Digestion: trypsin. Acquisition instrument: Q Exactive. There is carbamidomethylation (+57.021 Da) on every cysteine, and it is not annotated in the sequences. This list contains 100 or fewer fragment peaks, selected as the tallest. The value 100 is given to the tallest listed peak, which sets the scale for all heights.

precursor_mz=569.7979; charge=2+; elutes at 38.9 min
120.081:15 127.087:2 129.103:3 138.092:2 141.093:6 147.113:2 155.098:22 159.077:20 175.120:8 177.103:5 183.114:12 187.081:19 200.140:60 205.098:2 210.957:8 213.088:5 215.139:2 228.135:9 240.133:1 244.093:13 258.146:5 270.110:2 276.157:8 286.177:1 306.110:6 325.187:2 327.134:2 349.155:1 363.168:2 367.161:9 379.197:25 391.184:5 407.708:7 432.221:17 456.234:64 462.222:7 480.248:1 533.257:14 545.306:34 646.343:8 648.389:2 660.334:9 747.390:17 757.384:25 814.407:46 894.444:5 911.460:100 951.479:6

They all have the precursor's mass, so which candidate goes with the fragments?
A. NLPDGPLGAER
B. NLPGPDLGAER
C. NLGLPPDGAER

B, peptide NLPGPDLGAER.

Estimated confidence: 0.99
Identified fragments: 175.120: y1 | 200.140: a2 | 213.088: internal PD | 228.135: b2 | 270.110: internal GPD | 325.187: b3 | 367.161: internal PGPD | 379.197: y7^2 | 407.708: y8^2 | 432.221: y4 | 456.234: y9^2 | 480.248: internal PGPDL | 545.306: y5 | 660.334: y6 | 757.384: y7 | 814.407: y8 | 911.460: y9